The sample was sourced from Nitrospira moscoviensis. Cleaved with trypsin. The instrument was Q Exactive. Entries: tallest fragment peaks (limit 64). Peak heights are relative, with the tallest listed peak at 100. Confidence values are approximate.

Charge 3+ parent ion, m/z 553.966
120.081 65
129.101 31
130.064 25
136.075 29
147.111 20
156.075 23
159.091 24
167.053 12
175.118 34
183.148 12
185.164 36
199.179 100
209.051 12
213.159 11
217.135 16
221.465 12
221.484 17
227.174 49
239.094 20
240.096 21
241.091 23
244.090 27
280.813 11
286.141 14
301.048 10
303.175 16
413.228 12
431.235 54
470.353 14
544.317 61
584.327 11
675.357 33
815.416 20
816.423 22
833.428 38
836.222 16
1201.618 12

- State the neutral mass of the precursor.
  1658.876 Da, the result of (m/z minus 1.00728) times 3.

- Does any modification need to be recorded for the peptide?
  Negative.

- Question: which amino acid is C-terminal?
  R = arginine.

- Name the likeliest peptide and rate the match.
  ILILDGAMGTMIQQR - 99%

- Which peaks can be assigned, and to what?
  175.118  y1
199.179  a2
227.174  b2
244.090  internal-DGA
286.141  internal-LDG
303.175  y2
431.235  y3
544.317  y4
675.357  y5
815.416  y7-H2O
833.428  y7